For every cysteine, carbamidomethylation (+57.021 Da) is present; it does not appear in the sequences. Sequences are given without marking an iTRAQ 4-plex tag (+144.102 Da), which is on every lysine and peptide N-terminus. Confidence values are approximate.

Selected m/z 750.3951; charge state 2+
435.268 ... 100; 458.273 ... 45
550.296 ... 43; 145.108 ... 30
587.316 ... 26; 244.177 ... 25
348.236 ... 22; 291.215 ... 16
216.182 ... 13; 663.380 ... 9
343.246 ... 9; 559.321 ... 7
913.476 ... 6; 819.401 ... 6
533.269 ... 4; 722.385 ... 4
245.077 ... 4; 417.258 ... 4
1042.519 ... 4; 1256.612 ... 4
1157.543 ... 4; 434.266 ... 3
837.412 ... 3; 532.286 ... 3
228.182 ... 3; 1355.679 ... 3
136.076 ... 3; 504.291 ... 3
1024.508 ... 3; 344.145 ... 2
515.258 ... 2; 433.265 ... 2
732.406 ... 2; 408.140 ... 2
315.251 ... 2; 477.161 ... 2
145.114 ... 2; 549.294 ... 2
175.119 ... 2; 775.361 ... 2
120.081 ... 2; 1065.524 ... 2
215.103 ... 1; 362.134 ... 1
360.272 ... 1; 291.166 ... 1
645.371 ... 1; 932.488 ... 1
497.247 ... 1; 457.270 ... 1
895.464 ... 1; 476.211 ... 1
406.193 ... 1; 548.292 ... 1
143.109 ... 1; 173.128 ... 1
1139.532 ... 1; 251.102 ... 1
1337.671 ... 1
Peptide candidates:
  VVDEYSLN[Deamidated]SGK | 0.99
Modified residues: deamidation on N8
Monoisotopic mass: 1498.7759 Da
Mass error: -0.2 ppm
Share of listed intensity explained: 90%
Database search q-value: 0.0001
Source protein: Hexokinase-1 (Hk1, P17710)
Neutral mass: 1498.776 Da
Explained peaks:
291.22 y1 +K
348.24 y2 +G
435.27 y3 +S
550.30 y4 +N[Deamidated]
663.38 y5 +L
913.48 y7 +YS
1042.52 y8 +E
1157.54 y9 +D
1256.61 y10 +V
244.18 b1 +V
343.25 b2 +V
458.27 b3 +D
587.32 b4 +E
837.41 b6 +YS
1065.52 b8 +LN[Deamidated]
417.26 y3-H2O
532.29 y4-H2O
533.27 y4-NH3
645.37 y5-H2O
732.41 y6-H2O
895.46 y7-H2O
1024.51 y8-H2O
1139.53 y9-H2O
819.40 b6-H2O
932.49 b7-H2O
216.18 a1
315.25 a2
559.32 a4
215.10 int(VD)
245.08 int(DE)
251.10 int(YS)
344.15 int(VDE)
408.14 int(DEY)
136.08 imm Y
145.11 intact tag

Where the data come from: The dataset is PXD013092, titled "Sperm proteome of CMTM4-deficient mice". Taxonomy: Mus musculus. Sample details: material: sperm; itraq mix: Cmtm4 knockout and wild type. The digestion used trypsin. Measurements were performed with Q Exactive as the instrument.